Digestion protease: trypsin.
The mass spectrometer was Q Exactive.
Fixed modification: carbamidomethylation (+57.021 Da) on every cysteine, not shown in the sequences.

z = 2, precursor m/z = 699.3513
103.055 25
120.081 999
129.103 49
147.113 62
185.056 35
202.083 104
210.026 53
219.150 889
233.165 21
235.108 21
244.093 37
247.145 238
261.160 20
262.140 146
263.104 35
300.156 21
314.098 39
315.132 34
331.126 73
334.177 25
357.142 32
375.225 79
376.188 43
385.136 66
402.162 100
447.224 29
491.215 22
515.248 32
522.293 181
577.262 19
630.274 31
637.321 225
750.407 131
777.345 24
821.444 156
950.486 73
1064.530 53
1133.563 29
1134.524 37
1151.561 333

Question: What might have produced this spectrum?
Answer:
- FVSNEAIDFLDK: 0.99

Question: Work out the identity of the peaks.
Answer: immonium F = 120.081; y_1-H2O = 129.103; y_1 = 147.113; SN internal = 202.083; a_2 = 219.150; FL-CO internal = 233.165; DF-CO internal = 235.108; NE internal = 244.093; b_2 = 247.145; FL internal = 261.160; y_2 = 262.140; DF internal = 263.104; AID internal = 300.156; NEA internal = 315.132; SNE internal = 331.126; b_3 = 334.177; y_3 = 375.225; IDF internal = 376.188; SNEA internal = 402.162; AIDF internal = 447.224; DFLD internal = 491.215; y_4 = 522.293; b_5 = 577.262; y_5 = 637.321; y_6 = 750.407; y_7 = 821.444; y_8 = 950.486; y_9 = 1064.530; y_10 = 1151.561

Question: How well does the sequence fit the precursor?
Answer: The error is +0.4 ppm relative to the theoretical m/z of 699.3510.

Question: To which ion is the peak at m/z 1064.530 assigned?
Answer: The ion y_9 gives the peak at m/z 1064.530; it corresponds to the last 9 residues (NEAIDFLDK), charge 1+.

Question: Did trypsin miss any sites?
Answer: The peptide contains none.

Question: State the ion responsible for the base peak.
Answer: m/z 120.081: immonium F, the immonium ion of phenylalanine.